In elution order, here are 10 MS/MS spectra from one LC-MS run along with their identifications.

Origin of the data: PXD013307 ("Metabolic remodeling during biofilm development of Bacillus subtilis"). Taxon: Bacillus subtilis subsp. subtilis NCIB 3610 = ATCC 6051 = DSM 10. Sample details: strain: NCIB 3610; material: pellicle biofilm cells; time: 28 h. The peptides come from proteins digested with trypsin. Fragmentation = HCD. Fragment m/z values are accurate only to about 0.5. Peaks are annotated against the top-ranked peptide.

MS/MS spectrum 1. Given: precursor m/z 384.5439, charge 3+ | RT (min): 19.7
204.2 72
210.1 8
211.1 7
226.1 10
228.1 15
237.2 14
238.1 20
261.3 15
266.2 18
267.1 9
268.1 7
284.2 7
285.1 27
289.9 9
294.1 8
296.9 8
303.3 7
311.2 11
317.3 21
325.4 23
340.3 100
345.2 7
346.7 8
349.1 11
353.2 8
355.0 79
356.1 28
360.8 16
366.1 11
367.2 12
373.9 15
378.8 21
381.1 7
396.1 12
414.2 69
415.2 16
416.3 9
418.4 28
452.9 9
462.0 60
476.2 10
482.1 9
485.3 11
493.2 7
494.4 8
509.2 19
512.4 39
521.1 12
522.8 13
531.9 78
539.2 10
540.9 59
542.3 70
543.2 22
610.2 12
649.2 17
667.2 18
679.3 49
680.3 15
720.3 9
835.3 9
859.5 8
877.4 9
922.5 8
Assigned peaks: 340.3 y7++, 204.2 y2, 542.3 y6, 414.2 y4, 462.0 y10++, 540.9 y12++, 679.3 y7, 512.4 y11++, 418.4 y9++ or b10++, 325.4 b8-H2O++, 543.2 y6 iso1, 317.3 y3, 378.8 precursor-H2O+++, 667.2 b8, 415.2 y4 iso1, 360.8 b9-H2O++ or y12+++, 680.3 y7 iso1, 237.2 b6++, 610.2 b7, 396.1 y4-H2O, 485.3 y5, 835.3 b10 or y9, 494.4 b12-H2O++, 922.5 y10
Assignment: AGTSGVHGAPLGK [confident, 99%]

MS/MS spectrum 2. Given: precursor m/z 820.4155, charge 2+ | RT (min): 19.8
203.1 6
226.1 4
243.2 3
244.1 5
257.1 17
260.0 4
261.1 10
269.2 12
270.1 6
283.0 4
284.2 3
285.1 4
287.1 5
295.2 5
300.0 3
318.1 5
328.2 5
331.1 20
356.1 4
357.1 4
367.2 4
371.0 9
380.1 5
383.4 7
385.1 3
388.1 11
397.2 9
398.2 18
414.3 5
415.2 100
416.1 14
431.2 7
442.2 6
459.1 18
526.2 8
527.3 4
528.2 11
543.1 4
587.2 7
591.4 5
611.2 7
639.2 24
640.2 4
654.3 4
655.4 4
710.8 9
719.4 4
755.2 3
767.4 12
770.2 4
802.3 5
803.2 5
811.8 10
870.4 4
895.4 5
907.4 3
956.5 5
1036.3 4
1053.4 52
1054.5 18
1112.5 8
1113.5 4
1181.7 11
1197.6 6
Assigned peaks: 415.2 y4, 1053.4 y11, 639.2 y6-NH3, 331.1 b3, 398.2 y4-NH3, 459.1 b5, 1054.5 y11 iso1, 416.1 y4 iso1, 388.1 b4, 528.2 y5, 1181.7 y12, 261.1 y2, 397.2 y4-H2O, 371.0 b4-NH3, 1112.5 b12, 431.2 a5, 587.2 b6, 1197.6 a13, 442.2 b5-NH3, 203.1 b2, 318.1 y3, 244.1 y2-NH3, 956.5 y10, 591.4 y12++, 719.4 y15++, 640.2 y6-NH3 iso1, 1113.5 b12 iso1, 870.4 b9, 243.2 y2-H2O, 300.0 y3-H2O
Assignment: MAQGAKPGEGGQLPGNK [confident, 99%]

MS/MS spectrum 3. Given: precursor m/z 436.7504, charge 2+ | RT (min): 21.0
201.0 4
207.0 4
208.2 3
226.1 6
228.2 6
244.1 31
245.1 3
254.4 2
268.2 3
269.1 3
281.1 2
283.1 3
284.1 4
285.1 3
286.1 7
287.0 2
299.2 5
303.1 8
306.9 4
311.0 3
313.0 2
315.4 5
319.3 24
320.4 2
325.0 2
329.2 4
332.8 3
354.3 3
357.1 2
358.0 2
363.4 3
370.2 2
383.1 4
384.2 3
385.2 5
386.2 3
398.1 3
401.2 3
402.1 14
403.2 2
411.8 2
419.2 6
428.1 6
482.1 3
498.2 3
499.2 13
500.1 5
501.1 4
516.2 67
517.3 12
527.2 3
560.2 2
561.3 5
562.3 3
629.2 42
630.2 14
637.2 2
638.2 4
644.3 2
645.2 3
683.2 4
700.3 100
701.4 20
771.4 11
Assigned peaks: 700.3 y6, 516.2 y4, 629.2 y5, 244.1 b3, 701.4 y6 iso1, 402.1 y3, 630.2 y5 iso1, 499.2 y4-NH3, 517.3 y4 iso1, 771.4 y7, 303.1 y2, 226.1 b3-H2O, 500.1 y4-NH3 iso1, 357.1 b4, 403.2 y3 iso1
Assignment: TAAINVQR [confident, 99%]

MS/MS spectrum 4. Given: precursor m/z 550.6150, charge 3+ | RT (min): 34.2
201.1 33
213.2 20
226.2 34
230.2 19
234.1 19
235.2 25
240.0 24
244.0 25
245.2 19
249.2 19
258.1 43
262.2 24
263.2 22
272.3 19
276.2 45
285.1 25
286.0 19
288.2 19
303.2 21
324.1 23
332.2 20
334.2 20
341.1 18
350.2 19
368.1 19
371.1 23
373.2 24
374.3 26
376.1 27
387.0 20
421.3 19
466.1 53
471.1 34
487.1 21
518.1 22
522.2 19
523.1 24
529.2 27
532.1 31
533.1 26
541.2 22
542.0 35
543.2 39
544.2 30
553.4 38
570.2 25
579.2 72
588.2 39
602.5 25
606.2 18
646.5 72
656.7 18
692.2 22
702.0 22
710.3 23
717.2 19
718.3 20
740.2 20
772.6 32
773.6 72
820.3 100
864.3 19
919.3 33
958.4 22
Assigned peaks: 579.2 y4, 466.1 y3, 588.2 b5, 532.1 y9++, 570.2 b5-H2O, 285.1 b2, 244.0 b4++, 692.2 y5, 958.4 b9, 487.1 b4, 303.2 y2, 368.1 b3-H2O, 864.3 y7
Assignment: HFTTTPTGDILYQR [confident, 99%]

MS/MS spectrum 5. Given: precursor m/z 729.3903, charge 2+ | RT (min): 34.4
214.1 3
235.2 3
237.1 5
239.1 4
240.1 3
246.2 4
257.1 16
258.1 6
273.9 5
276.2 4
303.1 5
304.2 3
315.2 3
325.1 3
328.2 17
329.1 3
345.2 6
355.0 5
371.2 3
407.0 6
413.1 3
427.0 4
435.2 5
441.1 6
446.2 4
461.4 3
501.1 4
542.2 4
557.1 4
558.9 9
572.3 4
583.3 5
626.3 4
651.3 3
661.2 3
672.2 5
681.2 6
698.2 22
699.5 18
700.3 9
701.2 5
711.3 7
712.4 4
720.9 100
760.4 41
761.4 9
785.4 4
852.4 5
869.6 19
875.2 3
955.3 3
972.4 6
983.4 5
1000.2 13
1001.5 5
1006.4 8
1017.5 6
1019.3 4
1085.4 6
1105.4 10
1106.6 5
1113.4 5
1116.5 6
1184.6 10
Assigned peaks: 760.4 y7, 698.2 b6, 869.6 b8, 328.2 y3-NH3, 257.1 y2-NH3, 1000.2 b9, 1105.4 y10, 1184.6 b11, 761.4 y7 iso1, 1006.4 y9, 972.4 a9, 441.1 y4-NH3, 345.2 y3, 681.2 b6-NH3, 1106.6 y10 iso1, 237.1 b2-NH3, 1113.4 b10, 435.2 b4-NH3, 983.4 b9-NH3, 852.4 b8-NH3, 583.3 b5, 572.3 y5-NH3, 325.1 a3, 875.2 y8
Assignment: RPVVMDNGMIAVR [confident, 99%]

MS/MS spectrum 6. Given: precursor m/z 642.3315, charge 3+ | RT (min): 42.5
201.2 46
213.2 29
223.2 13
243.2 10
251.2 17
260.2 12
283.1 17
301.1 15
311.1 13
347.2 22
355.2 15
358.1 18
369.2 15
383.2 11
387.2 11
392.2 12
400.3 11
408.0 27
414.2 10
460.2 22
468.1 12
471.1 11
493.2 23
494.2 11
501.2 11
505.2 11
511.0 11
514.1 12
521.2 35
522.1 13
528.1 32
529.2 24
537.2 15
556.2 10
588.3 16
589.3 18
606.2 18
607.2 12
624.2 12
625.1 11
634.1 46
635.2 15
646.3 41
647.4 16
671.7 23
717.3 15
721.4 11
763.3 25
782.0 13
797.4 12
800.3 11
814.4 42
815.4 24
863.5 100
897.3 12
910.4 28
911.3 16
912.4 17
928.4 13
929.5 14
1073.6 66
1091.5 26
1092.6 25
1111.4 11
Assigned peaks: 201.2 b2, 814.4 y8, 646.3 y6, 521.2 y14+++, 408.0 y8++, 1091.5 y10, 815.4 y8 iso1, 460.2 y4, 347.2 y3, 589.3 y5, 912.4 y16++, 647.4 y6 iso1, 717.3 y7, 928.4 y9, 797.4 y8-NH3, 260.2 y2, 1111.4 b9, 721.4 b6, 556.2 b9++ or a5
Assignment: TVYGYHIYNPAGELSIK [confident, 99%]

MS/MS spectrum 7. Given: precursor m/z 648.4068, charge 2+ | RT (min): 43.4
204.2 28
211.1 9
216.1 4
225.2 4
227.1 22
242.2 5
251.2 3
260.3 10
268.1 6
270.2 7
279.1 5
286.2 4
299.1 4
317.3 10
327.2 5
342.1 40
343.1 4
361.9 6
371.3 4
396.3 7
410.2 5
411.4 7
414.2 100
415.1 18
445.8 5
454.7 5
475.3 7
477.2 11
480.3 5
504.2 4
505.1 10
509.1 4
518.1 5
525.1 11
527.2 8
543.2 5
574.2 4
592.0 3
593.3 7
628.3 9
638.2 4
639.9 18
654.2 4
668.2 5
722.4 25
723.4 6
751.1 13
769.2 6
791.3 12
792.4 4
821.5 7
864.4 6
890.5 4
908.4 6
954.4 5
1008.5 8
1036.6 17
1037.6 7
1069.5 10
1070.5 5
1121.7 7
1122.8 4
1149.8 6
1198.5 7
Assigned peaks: 722.4 b6, 1036.6 b9, 260.3 y2, 1008.5 y9-H2O or a9, 593.3 b5, 821.5 b7, 1037.6 b9 iso1, 475.3 y4, 270.2 b2, 1149.8 b10, 723.4 b6 iso1, 908.4 b8, 480.3 b4, 371.3 y3-NH3, 574.2 y5, 890.5 b8-H2O
Assignment: RLPLLEVSQLK [confident, 99%]

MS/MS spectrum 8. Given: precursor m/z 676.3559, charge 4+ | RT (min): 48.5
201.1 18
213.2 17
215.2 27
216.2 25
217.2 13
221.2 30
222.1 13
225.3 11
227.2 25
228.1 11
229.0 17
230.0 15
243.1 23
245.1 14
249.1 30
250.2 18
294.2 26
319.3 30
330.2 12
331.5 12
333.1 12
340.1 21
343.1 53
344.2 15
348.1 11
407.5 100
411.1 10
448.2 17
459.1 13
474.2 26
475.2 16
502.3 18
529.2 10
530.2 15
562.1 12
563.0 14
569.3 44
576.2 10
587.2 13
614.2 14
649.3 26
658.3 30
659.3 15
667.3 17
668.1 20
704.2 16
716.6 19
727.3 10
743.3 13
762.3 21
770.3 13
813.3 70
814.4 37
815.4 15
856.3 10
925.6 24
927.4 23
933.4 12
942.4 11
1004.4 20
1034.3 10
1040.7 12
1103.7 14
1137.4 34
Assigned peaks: 407.5 y7++, 813.3 y7, 343.1 y3, 569.3 y5-H2O, 814.4 y7 iso1, 215.2 a2, 474.2 y4, 294.2 y5++, 243.1 b2, 927.4 y16++, 587.2 y5, 942.4 y8
Assignment: ELYSQTQAILNKEEIEPEIMPVK [fairly confident, 90%]

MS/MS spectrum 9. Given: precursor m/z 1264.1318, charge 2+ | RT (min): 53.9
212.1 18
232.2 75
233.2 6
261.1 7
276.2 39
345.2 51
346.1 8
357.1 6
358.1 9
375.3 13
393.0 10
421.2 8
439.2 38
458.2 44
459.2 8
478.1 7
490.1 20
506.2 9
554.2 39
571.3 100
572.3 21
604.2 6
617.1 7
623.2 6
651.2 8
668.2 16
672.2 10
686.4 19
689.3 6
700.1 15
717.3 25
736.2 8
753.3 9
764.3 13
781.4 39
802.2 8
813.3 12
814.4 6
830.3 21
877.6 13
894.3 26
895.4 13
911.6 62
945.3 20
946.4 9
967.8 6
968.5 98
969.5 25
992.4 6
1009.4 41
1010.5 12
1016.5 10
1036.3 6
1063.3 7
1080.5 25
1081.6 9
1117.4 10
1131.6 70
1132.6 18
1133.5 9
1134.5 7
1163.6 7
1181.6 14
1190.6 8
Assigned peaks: 571.3 y5, 968.5 y9, 232.2 y2, 1131.6 y10, 911.6 y8, 345.2 y3, 458.2 y4, 1009.4 b8, 781.4 b6, 554.2 b4, 276.2 b2, 439.2 b3, 894.3 b7, 1080.5 b9, 969.5 y9 iso1, 572.3 y5 iso1, 686.4 y6, 1132.6 y10 iso1, 668.2 b5, 1181.6 b10, 764.3 b6-NH3, 895.4 b7 iso1, 1010.5 b8 iso1, 753.3 a6, 1081.6 b9 iso1, 651.2 b5-NH3, 459.2 y4 iso1, 421.2 b3-H2O, 1190.6 y21++, 1163.6 b10-H2O, 992.4 b8-NH3
Assignment: M(ox)KYDNLLDATSQYGPQDLLLGR [confident, 99%]

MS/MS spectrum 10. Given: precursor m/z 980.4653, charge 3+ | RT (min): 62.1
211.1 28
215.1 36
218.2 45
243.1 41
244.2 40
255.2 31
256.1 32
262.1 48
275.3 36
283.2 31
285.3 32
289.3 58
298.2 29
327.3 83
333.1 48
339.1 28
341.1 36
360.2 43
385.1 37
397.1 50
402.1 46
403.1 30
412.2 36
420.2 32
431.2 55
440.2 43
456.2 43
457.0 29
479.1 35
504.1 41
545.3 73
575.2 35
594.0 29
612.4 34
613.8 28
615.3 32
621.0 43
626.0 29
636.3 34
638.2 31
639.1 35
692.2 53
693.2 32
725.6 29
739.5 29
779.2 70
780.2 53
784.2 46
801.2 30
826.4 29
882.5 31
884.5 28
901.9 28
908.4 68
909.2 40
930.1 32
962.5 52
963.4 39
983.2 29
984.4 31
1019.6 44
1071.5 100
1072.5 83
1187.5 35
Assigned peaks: 1071.5 y10, 1072.5 y10 iso1, 545.3 y6, 908.4 y9, 289.3 y3, 431.2 y5, 692.2 y7, 262.1 b2, 333.1 b3, 218.2 y2, 1019.6 y20++, 360.2 y4, 909.2 y9 iso1, 1187.5 y23++, 420.2 b4, 801.2 b7, 211.1 b4++
Assignment: FNASFAYTVDGGPLGELEYESFNAAAAK [confident, 99%]